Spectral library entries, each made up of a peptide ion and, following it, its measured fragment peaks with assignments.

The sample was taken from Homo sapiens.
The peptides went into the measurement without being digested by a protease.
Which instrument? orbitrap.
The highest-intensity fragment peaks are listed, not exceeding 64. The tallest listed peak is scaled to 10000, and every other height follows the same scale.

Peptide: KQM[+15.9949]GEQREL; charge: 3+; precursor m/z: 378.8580
- 84.045 (5767) immonium E-H2O
- 84.082 (6558) immonium K-NH3
- 86.097 (4893) immonium L/I
- 91.055 (627)
- 101.071 (1186) immonium Q
- 102.055 (4263) immonium E
- 110.072 (1509)
- 129.066 (665)
- 129.102 (3140)
- 130.050 (941)
- 132.102 (1920) y1
- 134.045 (1431)
- 136.076 (1140)
- 141.066 (567)
- 148.092 (838)
- 162.089 (563)
- 166.053 (1907)
- 168.089 (659)
- 170.046 (484)
- 170.603 (418)
- 176.603 (1300)
- 185.165 (391)
- 187.072 (958)
- 194.089 (613) b3-NH3++
- 195.076 (411)
- 219.103 (472)
- 239.151 (1078) b2-H2O
- 240.135 (1067) b2-NH3
- 245.077 (660)
- 246.608 (852)
- 249.637 (436)
- 255.121 (1992)
- 257.160 (774) b2
- 263.635 (656)
- 268.141 (876)
- 304.846 (429)
- 314.925 (892)
- 334.496 (790)
- 340.164 (794)
- 360.827 (5298)
- 396.807 (2856)
- 404.195 (4448) b3
- 405.713 (773)
- 413.730 (1237)
- 415.190 (499)
- 417.246 (3174) y3
- 432.217 (431)
- 436.242 (1438)
- 461.220 (2617) b4
- 481.240 (2152)
- 510.266 (462)
- 527.296 (1448) y4-H2O
- 528.277 (3638) y4-NH3
- 545.305 (10000) y4
- 639.309 (1713)
- 656.336 (1444) y5-H2O
- 694.313 (522)
- 696.332 (1020)
- 713.353 (2693) y6-H2O
- 741.363 (2358)
- 759.382 (514)
- 827.431 (922)
- 854.449 (2771)
- 1035.516 (1761)
Match confidence: near certain, 99%

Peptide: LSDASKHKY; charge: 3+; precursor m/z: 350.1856
- 74.060 (681)
- 84.082 (9302) immonium K-NH3
- 84.236 (182)
- 86.097 (10000) immonium L/I
- 110.072 (1046) immonium H
- 115.051 (170)
- 129.103 (2289)
- 131.082 (194)
- 132.102 (409)
- 136.076 (1742) immonium Y
- 146.546 (162)
- 157.061 (947)
- 159.076 (595)
- 165.055 (280)
- 173.129 (437) a2
- 175.072 (1041)
- 182.081 (743) y1
- 184.108 (195)
- 201.124 (159) b2
- 203.066 (1639)
- 212.103 (784)
- 216.134 (414)
- 218.577 (332)
- 226.155 (234)
- 231.124 (1344)
- 233.150 (497)
- 266.161 (1229)
- 274.104 (399) internal SDA
- 276.666 (510)
- 310.176 (822) y2
- 325.176 (156)
- 326.146 (409)
- 331.685 (392) y5++
- 352.199 (319)
- 367.203 (1207) y6++
- 370.209 (386)
- 391.209 (184)
- 395.204 (535)
- 404.210 (411)
- 406.220 (601)
- 447.238 (784) y3
- 459.239 (237)
- 460.751 (1083)
- 481.288 (382) internal SKHK
- 521.248 (182)
- 551.292 (152)
- 552.326 (670)
- 573.284 (157)
- 577.346 (174)
- 595.359 (567)
- 608.279 (704)
- 662.361 (956) y5
- 667.355 (594)
- 669.354 (333)
- 670.341 (938)
- 733.395 (978) y6
- 754.383 (1328)
- 772.398 (619)
- 823.440 (224)
- 848.424 (1160) y7
- 885.464 (246)
- 902.485 (1986)
- 935.456 (3523) y8
- 1048.563 (1392)
Match confidence: near certain, 99%